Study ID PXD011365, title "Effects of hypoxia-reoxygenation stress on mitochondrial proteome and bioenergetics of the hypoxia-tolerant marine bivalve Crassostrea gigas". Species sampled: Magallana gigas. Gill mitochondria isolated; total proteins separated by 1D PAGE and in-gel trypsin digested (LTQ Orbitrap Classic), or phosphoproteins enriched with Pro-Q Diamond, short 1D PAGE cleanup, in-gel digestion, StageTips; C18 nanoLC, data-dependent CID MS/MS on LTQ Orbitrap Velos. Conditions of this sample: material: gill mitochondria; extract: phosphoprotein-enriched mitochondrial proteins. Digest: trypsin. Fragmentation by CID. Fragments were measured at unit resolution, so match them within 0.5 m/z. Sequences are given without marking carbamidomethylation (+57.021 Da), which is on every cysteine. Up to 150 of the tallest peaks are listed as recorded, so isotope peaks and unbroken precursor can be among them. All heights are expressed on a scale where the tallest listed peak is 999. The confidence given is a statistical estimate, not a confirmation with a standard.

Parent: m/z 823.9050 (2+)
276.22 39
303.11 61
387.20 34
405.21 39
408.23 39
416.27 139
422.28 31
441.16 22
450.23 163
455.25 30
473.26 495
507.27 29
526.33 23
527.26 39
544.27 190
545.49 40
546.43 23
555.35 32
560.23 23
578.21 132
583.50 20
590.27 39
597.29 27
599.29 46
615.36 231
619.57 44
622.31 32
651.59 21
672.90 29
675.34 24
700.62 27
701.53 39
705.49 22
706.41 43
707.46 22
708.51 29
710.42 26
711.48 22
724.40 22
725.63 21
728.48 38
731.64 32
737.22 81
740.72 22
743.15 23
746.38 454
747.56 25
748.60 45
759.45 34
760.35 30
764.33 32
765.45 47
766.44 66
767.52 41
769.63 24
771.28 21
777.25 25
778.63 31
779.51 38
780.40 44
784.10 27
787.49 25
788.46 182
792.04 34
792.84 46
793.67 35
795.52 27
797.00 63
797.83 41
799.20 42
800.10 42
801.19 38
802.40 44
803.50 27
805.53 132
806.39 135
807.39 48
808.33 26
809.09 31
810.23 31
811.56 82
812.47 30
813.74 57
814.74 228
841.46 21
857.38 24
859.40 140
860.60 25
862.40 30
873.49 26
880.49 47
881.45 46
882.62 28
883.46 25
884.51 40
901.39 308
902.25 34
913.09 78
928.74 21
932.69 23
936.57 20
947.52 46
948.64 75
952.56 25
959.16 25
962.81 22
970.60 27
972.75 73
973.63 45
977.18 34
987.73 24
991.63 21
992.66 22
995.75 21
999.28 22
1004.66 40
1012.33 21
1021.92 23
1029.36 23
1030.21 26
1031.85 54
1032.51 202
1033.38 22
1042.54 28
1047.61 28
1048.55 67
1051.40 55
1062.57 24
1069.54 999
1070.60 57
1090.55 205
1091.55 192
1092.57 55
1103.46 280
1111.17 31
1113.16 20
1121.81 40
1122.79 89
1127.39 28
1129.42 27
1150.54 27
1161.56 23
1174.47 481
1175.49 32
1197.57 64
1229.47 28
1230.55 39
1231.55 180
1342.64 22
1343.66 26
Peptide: (+42.01)-MEFQPIIMAAGPGSR (99%)
Modified residues: acetylation on the N-terminus; Precursor error: -0.1 ppm; Share of listed intensity explained: 53%; Bonds covered: 11 of 14; Neutral mass: 1645.795 Da; Residues the ladder does not order: P12-R15
Peak identities:
ion	m/z
b2	303.11
y4	416.27
b3	450.23
y5-H2O	455.25
y5	473.26
y6-NH3	527.26
y6	544.27
b4-H2O	560.23
b4	578.21
y7-H2O	597.29
y7	615.36
b5	675.34
y14 2+	737.22
y8	746.38
y8 isotope	747.56
b6-NH3	771.28
b6	788.46
precursor-H2O 2+	814.74
y9-H2O	841.46
y9	859.40
b7	901.39
b7 isotope	902.25
b8	1032.51
b8 isotope	1033.38
y11	1069.54
y11 isotope	1070.60
b9	1103.46
b10	1174.47
b10 isotope	1175.49
b11	1231.55